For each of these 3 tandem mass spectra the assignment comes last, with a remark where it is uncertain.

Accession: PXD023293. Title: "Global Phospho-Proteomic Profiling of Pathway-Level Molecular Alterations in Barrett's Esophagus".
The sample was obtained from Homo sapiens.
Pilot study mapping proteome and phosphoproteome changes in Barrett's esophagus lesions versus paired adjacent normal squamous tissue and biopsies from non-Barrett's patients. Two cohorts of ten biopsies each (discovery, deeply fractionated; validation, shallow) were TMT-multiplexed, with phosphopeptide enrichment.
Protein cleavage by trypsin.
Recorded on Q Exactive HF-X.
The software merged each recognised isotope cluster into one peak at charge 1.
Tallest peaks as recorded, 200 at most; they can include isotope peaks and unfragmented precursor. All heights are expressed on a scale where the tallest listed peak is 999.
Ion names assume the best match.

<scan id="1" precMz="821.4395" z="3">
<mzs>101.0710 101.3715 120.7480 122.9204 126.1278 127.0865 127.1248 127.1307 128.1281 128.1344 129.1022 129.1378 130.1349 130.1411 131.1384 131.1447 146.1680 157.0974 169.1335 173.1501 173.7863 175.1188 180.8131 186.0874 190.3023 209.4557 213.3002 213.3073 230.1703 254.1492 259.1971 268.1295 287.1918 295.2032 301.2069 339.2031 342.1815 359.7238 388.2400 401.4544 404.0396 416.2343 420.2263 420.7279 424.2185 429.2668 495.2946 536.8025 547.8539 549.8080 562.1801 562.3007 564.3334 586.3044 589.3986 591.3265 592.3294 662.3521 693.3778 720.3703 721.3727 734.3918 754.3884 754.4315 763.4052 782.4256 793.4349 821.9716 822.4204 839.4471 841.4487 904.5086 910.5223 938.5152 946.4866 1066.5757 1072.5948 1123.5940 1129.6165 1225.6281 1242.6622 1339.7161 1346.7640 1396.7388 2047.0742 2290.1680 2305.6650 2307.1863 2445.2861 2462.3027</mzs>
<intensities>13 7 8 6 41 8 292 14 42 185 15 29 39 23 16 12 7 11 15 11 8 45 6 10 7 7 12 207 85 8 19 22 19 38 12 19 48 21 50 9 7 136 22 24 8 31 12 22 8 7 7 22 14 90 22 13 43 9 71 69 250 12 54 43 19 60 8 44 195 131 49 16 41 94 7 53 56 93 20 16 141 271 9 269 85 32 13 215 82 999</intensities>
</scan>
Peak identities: 175.1188 y1 +R | 589.3986 y3 +GK(tmt) | 295.2032 y3^2 | 359.7238 y4^2 +E | 904.5086 y6 +GE | 1072.5948 y8 +PA | 536.8025 y8^2 | 1129.6165 y9 +G | 1242.6622 y10 +P(ox) | 1339.7161 y11 +P | 1396.7388 y12 +G | 2047.0742 y19 | 287.1918 b1 +(tmt)-G | 416.2343 b2 +E | 586.3044 b4 +P(ox)G | 782.4256 b6 +PV | 839.4471 b7 +G | 938.5152 b8 +V | 1066.5757 b9 +Q | 1123.5940 b10 +G | 1225.6281 y10-NH3 | 754.3884 y13-NH3^2 | 259.1971 a1 | 388.2400 a2 | 754.4315 a6 | 910.5223 a8 | 2462.3027 p | 129.1022 int. VG-CO | 157.0974 int. VG | 186.0874 int. QG | 254.1492 int. GPV | 268.1295 int. P(ox)GP | 424.2185 int. P(ox)GPVG | 101.0710 imm. Q | 230.1703 cleaved tag | 126.1278 reporter | 127.1248 reporter | 127.1307 reporter | 128.1281 reporter | 128.1344 reporter | 129.1378 reporter | 130.1349 reporter | 130.1411 reporter | 131.1384 reporter | 131.1447 reporter
Peptide: (tmt)-GEP(ox)GPVGVQGPP(ox)GPAGEEGK(tmt)R 75%

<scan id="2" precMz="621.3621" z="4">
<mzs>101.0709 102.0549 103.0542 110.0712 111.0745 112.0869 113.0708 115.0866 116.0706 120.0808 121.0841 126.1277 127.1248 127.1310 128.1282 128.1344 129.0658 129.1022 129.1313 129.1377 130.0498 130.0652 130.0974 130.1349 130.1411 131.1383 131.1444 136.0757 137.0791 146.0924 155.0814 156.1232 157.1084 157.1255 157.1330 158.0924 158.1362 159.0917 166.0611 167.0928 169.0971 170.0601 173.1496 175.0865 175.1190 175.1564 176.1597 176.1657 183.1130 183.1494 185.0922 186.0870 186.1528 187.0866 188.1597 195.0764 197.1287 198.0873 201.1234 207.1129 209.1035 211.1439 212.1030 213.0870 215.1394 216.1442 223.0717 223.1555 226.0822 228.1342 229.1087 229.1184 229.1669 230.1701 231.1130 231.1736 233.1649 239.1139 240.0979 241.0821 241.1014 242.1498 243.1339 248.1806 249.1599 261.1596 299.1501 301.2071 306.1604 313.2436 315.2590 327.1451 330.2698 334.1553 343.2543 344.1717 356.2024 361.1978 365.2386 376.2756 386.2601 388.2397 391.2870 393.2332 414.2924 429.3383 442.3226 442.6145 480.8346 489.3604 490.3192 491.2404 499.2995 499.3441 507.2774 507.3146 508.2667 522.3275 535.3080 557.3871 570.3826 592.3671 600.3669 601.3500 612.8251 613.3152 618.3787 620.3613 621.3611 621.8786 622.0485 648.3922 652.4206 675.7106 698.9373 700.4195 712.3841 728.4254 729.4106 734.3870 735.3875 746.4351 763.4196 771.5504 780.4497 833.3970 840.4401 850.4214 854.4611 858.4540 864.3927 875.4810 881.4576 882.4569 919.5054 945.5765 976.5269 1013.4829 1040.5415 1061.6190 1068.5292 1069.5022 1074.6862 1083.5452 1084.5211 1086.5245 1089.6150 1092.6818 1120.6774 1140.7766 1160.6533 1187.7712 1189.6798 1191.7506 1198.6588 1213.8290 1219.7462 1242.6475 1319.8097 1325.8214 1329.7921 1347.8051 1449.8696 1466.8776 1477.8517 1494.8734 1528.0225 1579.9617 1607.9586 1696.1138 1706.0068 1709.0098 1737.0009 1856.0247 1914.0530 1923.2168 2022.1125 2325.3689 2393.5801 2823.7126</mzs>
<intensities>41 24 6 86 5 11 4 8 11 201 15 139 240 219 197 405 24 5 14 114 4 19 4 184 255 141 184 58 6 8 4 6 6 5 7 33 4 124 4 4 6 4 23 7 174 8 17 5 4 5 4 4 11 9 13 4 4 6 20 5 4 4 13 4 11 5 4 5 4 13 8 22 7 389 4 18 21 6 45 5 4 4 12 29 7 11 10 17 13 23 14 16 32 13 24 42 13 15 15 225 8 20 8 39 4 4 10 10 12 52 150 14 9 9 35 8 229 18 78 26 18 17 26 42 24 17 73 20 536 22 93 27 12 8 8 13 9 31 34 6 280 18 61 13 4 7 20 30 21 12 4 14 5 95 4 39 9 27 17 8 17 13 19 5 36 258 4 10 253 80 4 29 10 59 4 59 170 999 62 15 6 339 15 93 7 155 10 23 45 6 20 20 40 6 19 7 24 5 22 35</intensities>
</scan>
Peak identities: 376.2756 y1 +K(tmt) | 490.3192 y2 +N | 618.3787 y3 +Q | 746.4351 y4 +Q | 875.4810 y5 +E | 301.2071 b1 +(tmt)-A | 388.2397 b2 +S | 535.3080 b3 +F | 648.3922 b4 +I | 763.4196 b5 +D | 1120.6774 b6 +K(tmt) | 1219.7462 b7 +V | 1347.8051 b8 +Q | 1494.8734 b9 +F | 1607.9586 b10 +L | 1737.0009 b11 +E | 600.3669 y3-H2O | 601.3500 y3-NH3 | 728.4254 y4-H2O | 729.4106 y4-NH3 | 858.4540 y5-NH3 | 1329.7921 b8-H2O | 1477.8517 b9-NH3 | 507.3146 a3 | 1092.6818 a6 | 1191.7506 a7 | 1319.8097 a8 | 1466.8776 a9 | 1579.9617 a10 | 1709.0098 a11 | 621.3611 p^4 | 700.4195 int. DK(tmt)VQ | 101.0709 imm. Q | 102.0549 imm. E | 120.0808 imm. F | 230.1701 cleaved tag | 126.1277 reporter | 127.1248 reporter | 127.1310 reporter | 128.1282 reporter | 128.1344 reporter | 129.1313 reporter | 129.1377 reporter | 130.1349 reporter | 130.1411 reporter | 131.1383 reporter | 131.1444 reporter | 121.0841 imm. F isotope | 231.1736 cleaved tag isotope
Peptide: (tmt)-ASFIDK(tmt)VQFLEQQNK(tmt) 99%

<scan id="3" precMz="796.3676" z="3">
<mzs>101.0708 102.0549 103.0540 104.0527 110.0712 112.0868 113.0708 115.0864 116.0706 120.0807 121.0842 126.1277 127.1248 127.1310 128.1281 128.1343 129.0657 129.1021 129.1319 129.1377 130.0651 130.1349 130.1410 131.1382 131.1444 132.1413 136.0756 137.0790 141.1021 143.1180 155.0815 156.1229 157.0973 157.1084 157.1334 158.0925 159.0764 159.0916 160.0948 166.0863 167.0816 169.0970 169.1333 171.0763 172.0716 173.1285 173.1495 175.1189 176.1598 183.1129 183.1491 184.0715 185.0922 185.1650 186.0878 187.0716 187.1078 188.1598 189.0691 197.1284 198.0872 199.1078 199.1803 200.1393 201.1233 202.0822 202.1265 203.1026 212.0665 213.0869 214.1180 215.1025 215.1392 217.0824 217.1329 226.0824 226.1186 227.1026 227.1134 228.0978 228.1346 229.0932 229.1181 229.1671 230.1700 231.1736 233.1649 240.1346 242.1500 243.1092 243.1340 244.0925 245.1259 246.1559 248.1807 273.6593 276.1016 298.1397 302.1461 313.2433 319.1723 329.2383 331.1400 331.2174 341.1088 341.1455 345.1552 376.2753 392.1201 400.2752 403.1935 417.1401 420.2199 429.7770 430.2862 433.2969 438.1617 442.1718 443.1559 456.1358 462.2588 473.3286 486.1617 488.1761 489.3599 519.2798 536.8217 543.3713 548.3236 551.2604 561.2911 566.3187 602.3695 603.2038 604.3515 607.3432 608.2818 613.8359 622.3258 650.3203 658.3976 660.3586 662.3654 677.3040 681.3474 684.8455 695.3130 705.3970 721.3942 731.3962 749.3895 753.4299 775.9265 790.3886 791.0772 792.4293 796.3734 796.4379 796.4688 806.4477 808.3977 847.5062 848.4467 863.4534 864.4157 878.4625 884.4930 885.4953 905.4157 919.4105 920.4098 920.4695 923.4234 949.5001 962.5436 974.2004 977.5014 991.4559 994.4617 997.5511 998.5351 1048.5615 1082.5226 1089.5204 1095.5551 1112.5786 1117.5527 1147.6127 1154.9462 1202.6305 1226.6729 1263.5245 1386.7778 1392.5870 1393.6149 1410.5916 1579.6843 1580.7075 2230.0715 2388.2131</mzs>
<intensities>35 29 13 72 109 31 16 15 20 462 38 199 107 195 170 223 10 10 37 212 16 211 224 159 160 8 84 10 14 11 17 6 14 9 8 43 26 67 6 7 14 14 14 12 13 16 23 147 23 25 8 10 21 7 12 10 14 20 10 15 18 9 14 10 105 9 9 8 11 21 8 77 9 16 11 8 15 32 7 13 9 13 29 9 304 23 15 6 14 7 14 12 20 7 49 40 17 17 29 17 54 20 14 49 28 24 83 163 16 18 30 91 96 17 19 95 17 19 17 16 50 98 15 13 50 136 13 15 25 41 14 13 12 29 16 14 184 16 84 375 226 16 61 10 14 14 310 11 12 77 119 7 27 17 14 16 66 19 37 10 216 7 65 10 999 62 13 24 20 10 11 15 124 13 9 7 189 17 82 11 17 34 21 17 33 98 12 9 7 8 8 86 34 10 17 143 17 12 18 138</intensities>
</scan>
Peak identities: 175.1189 y1 +R | 319.1723 y3 +GS | 420.2199 y4 +T | 551.2604 y5 +M | 608.2818 y6 +G | 695.3130 y7 +S | 808.3977 y8 +L | 923.4234 y9 +D | 994.4617 y10 +A | 1263.5245 y13 +N(-nh3)GD | 1410.5916 y14 +F | 331.2174 b1 +(tmt)-T | 462.2588 b2 +M | 519.2798 b3 +G | 650.3203 b4 +M | 749.3895 b5 +V | 864.4157 b6 +D | 977.5014 b7 +I | 1579.6843 b13 | 157.1084 y1-H2O | 158.0925 y1-NH3 | 245.1259 y2-NH3 | 302.1461 y3-NH3 | 403.1935 y4-NH3 | 677.3040 y7-H2O | 790.3886 y8-H2O | 905.4157 y9-H2O | 1392.5870 y14-H2O | 622.3258 a4 | 721.3942 a5 | 949.5001 a7 | 159.0764 int. TG | 173.1285 int. LS-CO | 183.1129 int. LS-H2O | 187.0716 int. DA | 187.1078 int. VD-CO | 189.0691 int. MG | 201.1233 int. LS | 215.1025 int. VD | 229.1181 int. DI | 244.0925 int. GDA | 276.1016 int. SGM | 341.1088 int. N(-nh3)GDA | 417.1401 int. FN(-nh3)GD | 104.0527 imm. M | 112.0868 imm. R-NH3 | 120.0807 imm. F | 230.1700 cleaved tag | 126.1277 reporter | 127.1248 reporter | 127.1310 reporter | 128.1281 reporter | 128.1343 reporter | 129.1319 reporter | 129.1377 reporter | 130.1349 reporter | 130.1410 reporter | 131.1382 reporter | 131.1444 reporter | 121.0842 imm. F isotope | 132.1413 reporter isotope | 202.1265 int. LS isotope | 231.1736 cleaved tag isotope
Peptide: (tmt)-TMGMVDIFN(-nh3)GDADLSGMTGSR 70%